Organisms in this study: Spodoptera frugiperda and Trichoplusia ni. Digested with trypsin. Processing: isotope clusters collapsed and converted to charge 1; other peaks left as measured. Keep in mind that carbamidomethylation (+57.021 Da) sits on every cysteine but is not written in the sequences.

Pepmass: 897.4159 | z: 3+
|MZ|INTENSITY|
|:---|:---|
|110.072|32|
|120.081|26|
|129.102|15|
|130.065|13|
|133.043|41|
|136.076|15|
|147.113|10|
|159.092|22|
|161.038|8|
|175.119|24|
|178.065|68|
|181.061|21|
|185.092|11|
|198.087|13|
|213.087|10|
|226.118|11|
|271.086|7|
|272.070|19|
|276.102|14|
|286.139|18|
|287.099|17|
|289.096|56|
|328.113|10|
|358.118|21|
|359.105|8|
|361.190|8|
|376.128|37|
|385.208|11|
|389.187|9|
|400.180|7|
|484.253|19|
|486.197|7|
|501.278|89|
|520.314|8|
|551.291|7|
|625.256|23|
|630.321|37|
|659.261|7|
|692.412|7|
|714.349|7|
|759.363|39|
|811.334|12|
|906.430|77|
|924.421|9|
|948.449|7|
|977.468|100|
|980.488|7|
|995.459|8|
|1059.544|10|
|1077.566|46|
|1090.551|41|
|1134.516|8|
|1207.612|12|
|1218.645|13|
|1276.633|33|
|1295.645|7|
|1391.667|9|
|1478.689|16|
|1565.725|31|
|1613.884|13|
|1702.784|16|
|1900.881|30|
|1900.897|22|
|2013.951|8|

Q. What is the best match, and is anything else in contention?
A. CQSMGLLPTHSSDWLAFEEPQTR - 0.99

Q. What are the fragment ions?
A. 977.468 y8; 501.278 y4; 906.430 y7; 289.096 b2; 1090.551 y9; 133.043 a1; 759.363 y6; 376.128 b3; 630.321 y5; 1276.633 y10; 110.072 Imm-H; 1565.725 y13; 1900.881 y16; 120.081 Imm-F; 175.119 y1; 625.256 internal-PTHSSD; 159.092 Imm-W; 358.118 b3-H2O; 484.253 y4-NH3; 272.070 b2-NH3; 1702.784 y14; 1478.689 y12; 276.102 internal-SMG; 226.118 internal-PQ; 1391.667 y11; 389.187 internal-SMGL; 2013.951 y17; 359.105 b3-NH3; 271.086 b2-H2O; 659.261 b6-H2O

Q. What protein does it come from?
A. ER membrane protein complex subunit 4 (SFRICE_019942, A0A2H1WYT5, Spodoptera frugiperda), residues 139 to 161 (shared; other genes: 2).

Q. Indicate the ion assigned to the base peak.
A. For m/z 977.468, the assignment is y8: the last 8 residues (AFEEPQTR), charge 1+.

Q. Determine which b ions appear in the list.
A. b2 and b3.